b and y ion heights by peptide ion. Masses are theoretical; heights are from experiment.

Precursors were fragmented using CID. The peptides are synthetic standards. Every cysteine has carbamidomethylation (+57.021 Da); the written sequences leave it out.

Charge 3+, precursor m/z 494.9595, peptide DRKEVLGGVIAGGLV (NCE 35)
231.17 [1] y(2) | 265.14 [1] b(4)++ |
272.14 [1] b(2) | 288.19 [1] y(3) |
345.21 [1] y(4) | 371.22 [1] b(6)++ |
400.23 [1] b(3) | 416.25 [2] y(5) |
428.24 [1] b(8)++ | 529.27 [1] b(4) |
529.33 [1] y(6) | 534.31 [3] b(10)++ |
569.83 [3] b(11)++ | 598.34 [3] b(12)++ |
606.37 [1] y(13)++ | 626.85 [23] b(13)++ |
683.40 [100] b(14)++ | 741.43 [1] b(6) |
742.45 [1] y(9) | 855.47 [1] b(8) |
855.53 [1] y(10) | 954.54 [1] b(9) |
954.60 [1] y(11) | 1067.62 [1] b(10) |
1252.70 [1] b(13)

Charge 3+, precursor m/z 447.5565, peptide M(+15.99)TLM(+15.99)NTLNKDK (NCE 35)
147.11 [15] y(1) | 195.62 [2] y(3)++ |
249.09 [17] b(2) | 252.64 [9] y(4)++ |
262.14 [4] y(2) | 309.18 [7] y(5)++ |
359.71 [9] y(6)++ | 390.23 [64] y(3) |
416.73 [23] y(7)++ | 490.25 [52] y(8)++ |
504.28 [37] y(4) | 509.21 [3] b(4) |
540.26 [5] b(9)++ | 546.79 [100] y(9)++ |
597.31 [73] y(10)++ | 597.78 [73] b(10)++ |
617.36 [24] y(5) | 623.25 [4] b(5) |
718.41 [2] y(6) | 724.30 [4] b(6) |
832.45 [2] y(7) | 837.38 [1] b(7) |
951.43 [1] b(8)

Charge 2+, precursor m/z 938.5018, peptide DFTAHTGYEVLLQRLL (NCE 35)
263.10 [1] b(2) | 364.15 [2] b(3) |
401.29 [7] y(3) | 435.19 [2] b(4) |
447.19 [1] b(8)++ | 492.32 [1] y(8)++ |
511.71 [4] b(9)++ | 529.35 [13] y(4) |
561.25 [3] b(10)++ | 572.25 [18] b(5) |
602.36 [2] y(10)++ | 642.43 [30] y(5) |
673.29 [15] b(6) | 674.33 [6] b(12)++ |
721.41 [28] y(12)++ | 730.32 [6] b(7) |
738.36 [6] b(13)++ | 755.51 [26] y(6) |
756.93 [14] y(13)++ | 807.45 [80] y(14)++ |
816.41 [51] b(14)++ | 854.58 [31] y(7) |
872.95 [100] b(15)++ | 880.99 [62] y(15)++ |
893.38 [17] b(8) | 983.62 [22] y(8) |
1022.42 [17] b(9) | 1121.49 [17] b(10) |
1146.69 [13] y(9) | 1203.71 [58] y(10) |
1234.57 [24] b(11) | 1304.76 [60] y(11) |
1347.66 [10] b(12) | 1441.82 [15] y(12) |
1475.72 [7] b(13) | 1512.85 [4] y(13) |
1613.90 [1] y(14) | 1631.82 [1] b(14) |
1744.90 [1] b(15)

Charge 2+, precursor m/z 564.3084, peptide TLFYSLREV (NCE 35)
215.14 [31] b(2) | 247.13 [3] y(2) |
302.18 [1] y(5)++ | 362.21 [24] b(3) |
383.71 [1] y(6)++ | 403.23 [14] y(3) |
441.25 [2] b(7)++ | 457.24 [35] y(7)++ |
505.77 [20] b(8)++ | 513.78 [3] y(8)++ |
516.31 [14] y(4) | 525.27 [12] b(4) |
603.35 [39] y(5) | 612.30 [5] b(5) |
725.39 [5] b(6) | 766.41 [51] y(6) |
881.49 [19] b(7) | 913.48 [100] y(7) |
1010.53 [8] b(8) | 1026.56 [1] y(8)

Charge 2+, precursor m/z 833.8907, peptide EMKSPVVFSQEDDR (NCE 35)
261.09 [1] b(2) | 290.15 [20] y(2) |
386.21 [1] b(7)++ | 389.19 [5] b(3) |
405.17 [3] y(3) | 448.69 [1] y(7)++ |
476.22 [15] b(4) | 498.23 [1] y(8)++ |
503.26 [1] b(9)++ | 534.22 [3] y(4) |
547.76 [1] y(9)++ | 567.29 [1] b(10)++ |
573.27 [1] b(5) | 596.29 [3] y(10)++ |
639.80 [3] y(11)++ | 662.27 [4] y(5) |
672.34 [3] b(6) | 689.32 [1] b(12)++ |
703.85 [34] y(12)++ | 749.31 [25] y(6) |
769.37 [37] y(13)++ | 771.41 [8] b(7) |
896.37 [45] y(7) | 918.48 [3] b(8) |
995.44 [26] y(8) | 1005.51 [2] b(9) |
1094.51 [4] y(9) | 1133.57 [1] b(10) |
1191.56 [100] y(10) | 1262.61 [4] b(11) |
1278.60 [47] y(11) | 1377.64 [15] b(12) |
1406.69 [2] y(12) | 1492.66 [5] b(13) |
1537.73 [1] y(13)

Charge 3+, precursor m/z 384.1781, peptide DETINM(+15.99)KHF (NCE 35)
152.08 [1] y(2)++ | 166.09 [3] y(1) |
216.12 [1] y(3)++ | 245.08 [12] b(2) |
289.64 [1] y(4)++ | 303.15 [1] y(2) |
346.12 [2] b(3) | 346.66 [9] y(5)++ |
403.20 [7] y(6)++ | 424.69 [1] b(7)++ |
431.24 [1] y(3) | 453.73 [100] y(7)++ |
493.22 [4] b(8)++ | 518.25 [6] y(8)++ |
573.25 [1] b(5) | 578.28 [1] y(4) |
692.32 [1] y(5) | 805.40 [1] y(6) |
848.38 [1] b(7)

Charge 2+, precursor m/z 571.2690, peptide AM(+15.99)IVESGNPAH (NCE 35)
219.08 [31] b(2) | 227.11 [2] y(2) |
324.17 [34] y(3) | 332.16 [54] b(3) |
356.16 [1] y(7)++ | 405.69 [1] y(8)++ |
431.23 [51] b(4) | 438.21 [10] y(4) |
462.23 [3] y(9)++ | 495.23 [35] y(5) |
535.75 [7] y(10)++ | 560.27 [28] b(5) |
582.26 [49] y(6) | 647.31 [16] b(6) |
704.33 [7] b(7) | 711.31 [100] y(7) |
810.37 [98] y(8) | 818.37 [30] b(8) |
915.42 [1] b(9) | 923.46 [88] y(9) |
986.46 [7] b(10)